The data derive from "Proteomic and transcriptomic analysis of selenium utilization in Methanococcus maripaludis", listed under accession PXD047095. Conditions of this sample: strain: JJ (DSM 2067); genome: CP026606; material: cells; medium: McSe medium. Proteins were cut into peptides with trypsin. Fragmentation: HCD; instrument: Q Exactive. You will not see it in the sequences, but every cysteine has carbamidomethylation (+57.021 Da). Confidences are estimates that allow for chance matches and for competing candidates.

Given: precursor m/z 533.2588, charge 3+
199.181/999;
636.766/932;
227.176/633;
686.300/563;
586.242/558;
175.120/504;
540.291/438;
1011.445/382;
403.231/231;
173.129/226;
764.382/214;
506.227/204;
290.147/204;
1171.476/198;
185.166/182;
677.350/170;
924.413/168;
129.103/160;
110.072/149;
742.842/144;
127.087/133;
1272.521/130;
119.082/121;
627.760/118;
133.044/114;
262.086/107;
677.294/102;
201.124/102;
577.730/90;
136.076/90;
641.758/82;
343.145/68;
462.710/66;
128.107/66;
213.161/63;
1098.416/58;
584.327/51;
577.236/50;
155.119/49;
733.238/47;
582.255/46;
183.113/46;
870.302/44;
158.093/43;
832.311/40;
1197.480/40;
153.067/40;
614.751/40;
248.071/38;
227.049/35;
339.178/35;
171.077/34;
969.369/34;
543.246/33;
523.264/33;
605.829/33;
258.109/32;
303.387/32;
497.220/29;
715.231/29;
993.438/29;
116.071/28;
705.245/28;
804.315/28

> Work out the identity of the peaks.
175.120,y1 +R
290.147,y2 +D
403.231,y3 +I
540.291,y4 +H
677.350,y5 +H
339.178,y5^2
764.382,y6 +S
924.413,y7 +C
462.710,y7^2
1011.445,y8 +S
506.227,y8^2
1171.476,y9 +C
586.242,y9^2
1272.521,y10 +T
636.766,y10^2
686.300,y11^2 +V
742.842,y12^2 +L
227.176,b2 +IL
158.093,y1-17
523.264,y4-17
993.438,y8-18
497.220,y8-18^2
577.236,y9-18^2
577.730,y9-17^2
627.760,y10-18^2
677.294,y11-18^2
199.181,a2
173.129,VT-28 internal
183.113,VT-18 internal
185.166,LV-28 internal
201.124,VT internal
213.161,LV internal
248.071,CS internal
262.086,TC internal
110.072,imm. H
133.044,imm. C(cam)

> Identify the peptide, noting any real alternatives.
1) ILVTCSCSHHIDR | 99%